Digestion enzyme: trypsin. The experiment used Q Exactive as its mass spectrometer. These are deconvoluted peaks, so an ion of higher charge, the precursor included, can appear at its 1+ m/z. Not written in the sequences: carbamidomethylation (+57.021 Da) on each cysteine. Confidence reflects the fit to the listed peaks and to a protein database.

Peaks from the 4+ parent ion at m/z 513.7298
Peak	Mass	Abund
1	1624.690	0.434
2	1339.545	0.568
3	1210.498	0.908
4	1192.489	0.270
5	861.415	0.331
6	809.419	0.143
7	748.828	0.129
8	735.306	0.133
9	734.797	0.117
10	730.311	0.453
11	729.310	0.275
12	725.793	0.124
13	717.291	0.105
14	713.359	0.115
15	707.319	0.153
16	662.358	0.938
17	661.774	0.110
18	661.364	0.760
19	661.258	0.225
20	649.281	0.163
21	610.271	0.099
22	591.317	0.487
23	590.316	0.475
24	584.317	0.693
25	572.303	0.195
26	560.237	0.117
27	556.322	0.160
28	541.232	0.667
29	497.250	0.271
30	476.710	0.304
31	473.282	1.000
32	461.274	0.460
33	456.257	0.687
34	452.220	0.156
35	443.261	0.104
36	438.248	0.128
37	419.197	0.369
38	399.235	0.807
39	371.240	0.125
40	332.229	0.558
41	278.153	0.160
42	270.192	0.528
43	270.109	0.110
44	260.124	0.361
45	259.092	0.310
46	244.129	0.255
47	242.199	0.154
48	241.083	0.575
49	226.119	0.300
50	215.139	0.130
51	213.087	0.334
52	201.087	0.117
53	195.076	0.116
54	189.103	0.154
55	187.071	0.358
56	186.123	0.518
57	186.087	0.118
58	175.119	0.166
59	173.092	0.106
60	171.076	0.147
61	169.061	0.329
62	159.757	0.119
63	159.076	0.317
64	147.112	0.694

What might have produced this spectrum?
1. RLEGQEEEEDNRDSSMK	99%

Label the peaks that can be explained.
147.112 -> y1 +K, 278.153 -> y2 +M, 452.220 -> y4 +SS, 419.197 -> y7++ +NRD, 476.710 -> y8++ +D, 541.232 -> y9++ +E, 1210.498 -> y10 +E, 1339.545 -> y11 +E, 734.797 -> y12++ +E, 270.192 -> b2 +RL, 399.235 -> b3 +E, 456.257 -> b4 +G, 584.317 -> b5 +Q, 713.359 -> b6 +E, 1192.489 -> y10-H2O, 725.793 -> y12-H2O++, 438.248 -> b4-H2O, 242.199 -> a2, 371.240 -> a3, 556.322 -> a5

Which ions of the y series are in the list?
y1, y2, y4, y7, y8, y9, y10, y11 and y12.

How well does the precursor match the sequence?
The m/z should be 513.7288 in theory, so the error is +1.9 ppm.